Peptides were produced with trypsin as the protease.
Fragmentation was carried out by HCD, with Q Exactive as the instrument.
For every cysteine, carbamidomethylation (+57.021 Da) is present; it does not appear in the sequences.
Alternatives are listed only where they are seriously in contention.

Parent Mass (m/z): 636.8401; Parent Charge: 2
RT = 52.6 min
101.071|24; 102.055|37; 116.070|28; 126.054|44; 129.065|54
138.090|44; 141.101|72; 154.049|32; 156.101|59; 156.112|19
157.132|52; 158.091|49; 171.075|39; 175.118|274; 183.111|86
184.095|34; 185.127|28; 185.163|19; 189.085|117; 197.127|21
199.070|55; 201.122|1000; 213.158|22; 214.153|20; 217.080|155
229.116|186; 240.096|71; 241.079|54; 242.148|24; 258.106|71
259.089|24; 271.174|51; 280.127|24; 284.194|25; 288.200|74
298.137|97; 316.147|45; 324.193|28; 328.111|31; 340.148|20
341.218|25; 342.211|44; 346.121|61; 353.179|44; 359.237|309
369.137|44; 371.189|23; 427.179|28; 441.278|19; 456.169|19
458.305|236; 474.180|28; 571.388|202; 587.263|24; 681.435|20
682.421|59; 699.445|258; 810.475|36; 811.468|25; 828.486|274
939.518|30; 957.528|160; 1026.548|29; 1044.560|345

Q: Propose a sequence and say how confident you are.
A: DLSEEQLVAIR
Certainty: 99%

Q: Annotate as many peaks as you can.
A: 101.071 is imm. Q, 102.055 is imm. E, 157.132 is int(AI-CO), 158.091 is y1-NH3, 175.118 is y1, 185.127 is int(AI), 185.163 is int(LV-CO), 189.085 is int(SE-CO), 199.070 is int(SE-H2O), 201.122 is a2, 213.158 is int(LV), 214.153 is int(QL-CO), 217.080 is int(SE), 229.116 is b2, 240.096 is int(EQ-H2O), 241.079 is int(EE-H2O), 242.148 is int(QL), 258.106 is int(EQ), 259.089 is int(EE), 271.174 is y2-NH3, 284.194 is int(LVA), 288.200 is y2, 298.137 is b3-H2O, 316.147 is b3, 328.111 is int(SEE-H2O), 341.218 is int(QLV), 342.211 is y3-NH3, 346.121 is int(SEE), 353.179 is int(EQL-H2O), 359.237 is y3, 371.189 is int(EQL), 427.179 is b4-H2O, 441.278 is y4-NH3, 458.305 is y4, 474.180 is int(SEEQ), 571.388 is y5, 682.421 is y6-NH3, 699.445 is y6, 810.475 is y7-H2O, 811.468 is y7-NH3, 828.486 is y7, 939.518 is y8-H2O, 957.528 is y8, 1026.548 is y9-H2O, 1044.560 is y9

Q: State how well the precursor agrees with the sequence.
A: The calculated m/z equals 636.8433; accordingly, the error equals -5.1 ppm.